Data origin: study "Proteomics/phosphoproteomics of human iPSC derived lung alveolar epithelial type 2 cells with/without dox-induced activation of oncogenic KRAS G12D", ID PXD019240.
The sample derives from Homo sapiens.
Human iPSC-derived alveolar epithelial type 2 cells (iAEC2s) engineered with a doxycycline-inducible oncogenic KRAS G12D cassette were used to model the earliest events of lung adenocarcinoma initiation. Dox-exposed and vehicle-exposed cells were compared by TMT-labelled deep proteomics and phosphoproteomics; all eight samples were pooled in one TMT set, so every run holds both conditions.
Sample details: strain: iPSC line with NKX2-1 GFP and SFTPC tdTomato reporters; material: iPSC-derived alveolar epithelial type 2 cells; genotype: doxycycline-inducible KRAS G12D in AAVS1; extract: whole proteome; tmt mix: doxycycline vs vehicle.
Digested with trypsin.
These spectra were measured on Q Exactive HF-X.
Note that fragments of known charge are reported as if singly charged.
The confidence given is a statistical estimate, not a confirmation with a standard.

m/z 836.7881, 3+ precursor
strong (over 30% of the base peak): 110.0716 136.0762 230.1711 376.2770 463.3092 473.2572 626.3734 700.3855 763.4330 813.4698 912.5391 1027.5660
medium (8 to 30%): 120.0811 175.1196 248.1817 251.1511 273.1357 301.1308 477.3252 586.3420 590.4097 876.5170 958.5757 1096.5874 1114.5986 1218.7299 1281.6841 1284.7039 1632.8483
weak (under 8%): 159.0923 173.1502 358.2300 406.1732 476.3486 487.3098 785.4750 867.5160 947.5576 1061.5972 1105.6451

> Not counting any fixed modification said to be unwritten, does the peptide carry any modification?
Yes. To be listed: a TMT 6/10/11-plex tag on the N-terminus and a TMT 6/10/11-plex tag on K19.

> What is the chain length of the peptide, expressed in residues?
The peptide has 19 residues.

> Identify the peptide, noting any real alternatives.
[TMT6plex]-GADLNLVDSLGYNALHYSK[TMT6plex], firm, 99%

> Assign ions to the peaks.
{"H immonium": 110.0716, "Y immonium": 136.0762, "whole tag": 230.1711, "internal-LH": 251.1511, "internal-HY-28": 273.1357, "internal-HY": 301.1308, "b2": 358.2300, "y1": 376.2770, "internal-GYNA": 406.1732, "y2": 463.3092, "b3": 473.2572, "b4": 586.3420, "y3": 626.3734, "b5": 700.3855, "y4": 763.4330, "a6": 785.4750, "b6": 813.4698, "y5": 876.5170, "b7": 912.5391, "y6": 947.5576, "b8": 1027.5660, "y7": 1061.5972, "b9-18": 1096.5874, "b9": 1114.5986, "y9": 1281.6841, "b11": 1284.7039, "b14": 1632.8483}

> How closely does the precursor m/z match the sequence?
A theoretical m/z of 836.7881 puts the error at 0.0 ppm.